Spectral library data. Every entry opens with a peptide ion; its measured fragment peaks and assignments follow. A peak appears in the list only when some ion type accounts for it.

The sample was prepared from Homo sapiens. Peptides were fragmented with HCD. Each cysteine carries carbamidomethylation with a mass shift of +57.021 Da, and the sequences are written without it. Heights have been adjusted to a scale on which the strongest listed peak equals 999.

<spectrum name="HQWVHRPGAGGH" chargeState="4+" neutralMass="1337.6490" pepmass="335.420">
<mz>110.072 156.077 159.092 195.089 213.095 226.606 237.135 248.116 249.099 263.469 266.125 270.121 294.167 323.145 326.170 341.156 394.700 398.180 401.204 414.206 434.195 444.233 452.204 495.232 551.273 651.334</mz>
<int>999 432 38 66 22 33 23 114 116 151 319 140 179 26 289 40 599 70 22 80 210 82 298 313 36 167</int>
<annotation>"imm. H" "y1" "imm. W" "y2-H2O" "y2" "b3 2+" "int(VH)" "y6 2+" "b2-NH3" "y8 3+" "b2" "y3" "int(HR)" "y4-H2O" "y7 2+" "y4" "y8 2+" "y5" "y11 3+" "b6-NH3 2+" "b3-H2O" "y9 2+" "b3" "y6" "b4" "y7"</annotation>
</spectrum>
Match probability: 99%

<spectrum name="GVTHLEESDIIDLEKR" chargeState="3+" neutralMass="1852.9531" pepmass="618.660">
<mz>110.072 129.103 157.098 175.120 201.124 215.140 229.118 239.114 243.135 251.150 273.176 303.215 330.689 387.230 395.205 432.258 443.772 508.291 532.949 533.283 545.344 566.633 637.331 660.370 673.849 730.393 766.376 773.455 798.921 849.439 886.543 950.430 968.435 1081.521</mz>
<int>99 173 69 237 134 103 72 69 74 81 114 284 81 239 97 128 74 153 99 107 406 113 115 999 67 139 123 700 67 91 80 90 796 330</int>
<annotation>"imm. H" "a2" "b2" "y1" "int(VT)" "int(LE-CO)" "int(DI)" "int(TH)" "int(LE)" "int(HL)" "y4 2+" "y2" "y5 2+" "y6 2+" "b4" "y3" "y7 2+" "b5" "y13 3+" "y13 3+ 13C" "y4" "y14 3+" "b6" "y5" "y11 2+" "y12 2+" "b7" "y6" "y13 2+" "y14 2+" "y7" "b9-H2O" "b9" "b10"</annotation>
</spectrum>
Match probability: 99%

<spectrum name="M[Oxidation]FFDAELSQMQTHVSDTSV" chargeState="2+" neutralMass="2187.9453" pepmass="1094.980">
<mz>110.072 120.081 201.088 205.119 231.113 263.103 267.117 295.112 334.141 378.182 410.171 442.180 463.183 493.208 557.207 564.246 600.249 628.243 693.289 739.276 744.352 757.285 806.371 827.389 845.400 870.371 955.443 956.436 973.456 1104.500 1215.536 1232.557 1301.582 1319.592 1414.672 1432.675 1543.700 1561.719 1632.747 1747.785</mz>
<int>98 293 92 74 131 74 999 888 83 143 119 653 97 140 395 101 105 178 138 74 381 196 115 81 267 106 113 121 138 330 137 124 112 645 79 391 75 196 129 168</int>
<annotation>"imm. H" "imm. F" "int(AE)" "y2" "b2-CH4SO" "int(FD)" "a2" "b2" "int(FDA)" "b3-CH4SO" "int(FFD)" "b3" "int(FDAE)" "b4-CH4SO" "b4" "b5-CH4SO" "a5" "b5" "b6-CH4SO" "b6-H2O" "y7" "b6" "b7-CH4SO" "y8-H2O" "y8" "b7" "y9-H2O" "y9-NH3" "y9" "y10" "y11-NH3" "y11" "y12-H2O" "y12" "y13-H2O" "y13" "y14-H2O" "y14" "y15" "y16"</annotation>
</spectrum>
Match probability: 99%

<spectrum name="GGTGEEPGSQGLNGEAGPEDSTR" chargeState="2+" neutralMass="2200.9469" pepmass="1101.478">
<mz>159.076 175.120 187.071 363.198 384.150 478.223 513.192 531.204 704.318 761.341 827.373 832.381 836.380 900.368 1018.442 1064.452 1092.969 1132.486 1302.590 1430.654 1517.671 1671.756</mz>
<int>34 71 55 87 76 66 162 102 260 411 75 341 999 167 238 88 171 266 282 150 146 832</int>
<annotation>"int(GT)" "y1" "int(GE)" "y3" "b5-H2O" "y4" "b6-H2O" "b6" "y6" "y7" "y17-H2O 2+" "y8" "y17 2+" "b10" "y10" "y22-NH3 2+" "precursor-NH3 2+" "y11" "y13" "y14" "y15" "y17"</annotation>
</spectrum>
Match probability: 99%

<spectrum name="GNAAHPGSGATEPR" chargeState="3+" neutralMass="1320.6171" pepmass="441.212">
<mz>110.072 155.045 155.082 158.092 172.072 175.118 181.108 209.103 213.086 231.096 235.118 251.634 255.143 272.172 278.147 280.140 299.133 306.657 383.203 401.214 427.210 434.178 436.215 451.203 495.739 502.262 504.746 531.234 540.264 548.256 567.275 573.298 575.786 630.317 732.303 749.333 756.355 774.374 803.338 853.410 871.425</mz>
<int>380 142 37 27 270 114 158 582 28 32 66 89 80 999 25 186 25 34 88 135 77 132 110 28 91 460 41 25 37 72 26 34 157 90 171 26 37 85 84 25 581</int>
<annotation>"imm. H" "b2-NH3" "int(PG)" "y1-NH3" "b2" "y1" "int(AH-CO)" "int(AH)" "int(TE-H2O)" "int(TE)" "int(HP)" "y4 2+" "y2-NH3" "y2" "y5-H2O 2+" "int(AAH)" "int(PGSG)" "y6-H2O 2+" "y3-H2O" "y3" "y9-H2O 2+" "b5-NH3" "y9 2+" "b5" "y10-H2O 2+" "y4" "y10 2+" "b6-NH3" "y11 2+" "b6" "y12-NH3 2+" "y5" "y12 2+" "y6" "b9-NH3" "b9" "y8-H2O" "y8" "b10-NH3" "y9-H2O" "y9"</annotation>
</spectrum>
Match probability: 99%